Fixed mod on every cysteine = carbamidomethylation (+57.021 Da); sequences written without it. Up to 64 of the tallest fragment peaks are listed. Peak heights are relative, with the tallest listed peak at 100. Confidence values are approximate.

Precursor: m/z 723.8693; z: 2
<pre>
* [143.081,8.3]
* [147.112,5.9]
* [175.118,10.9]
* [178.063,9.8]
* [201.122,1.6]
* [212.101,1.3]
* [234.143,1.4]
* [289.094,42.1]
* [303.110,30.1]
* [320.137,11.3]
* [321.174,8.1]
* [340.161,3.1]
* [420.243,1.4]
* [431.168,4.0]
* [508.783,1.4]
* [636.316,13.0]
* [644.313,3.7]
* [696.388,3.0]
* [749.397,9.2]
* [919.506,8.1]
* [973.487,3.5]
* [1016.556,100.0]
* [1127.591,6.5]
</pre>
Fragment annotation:
147.11,y1+
234.14,y2+
321.17,y3+
420.24,y4+
636.32,y6+
749.40,y7+
919.51,y9+
1016.56,y10+
508.78,y10++
143.08,b2+
303.11,b3+
431.17,b4+
1127.59,y11-NH3+
644.31,y12-NH3++
201.12,LS internal
289.09,CQ internal
Best hit: AACQPGLLSEVSSK [confident]
Modifications: only the fixed ones; Elemental formula: C60H103N17O22S; Precursor mass error: +3.9 ppm; Explained intensity: 85%; Cleavages seen: 10 of 13; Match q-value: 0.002; Measured neutral mass: 1445.724 Da

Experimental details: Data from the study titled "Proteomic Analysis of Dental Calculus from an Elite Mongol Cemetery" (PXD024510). The sample: organism: Homo sapiens; material: dental calculus (archaeological); extract: SP3 protein extraction, trypsin digest. Digested with trypsin. These spectra were measured on Q Exactive.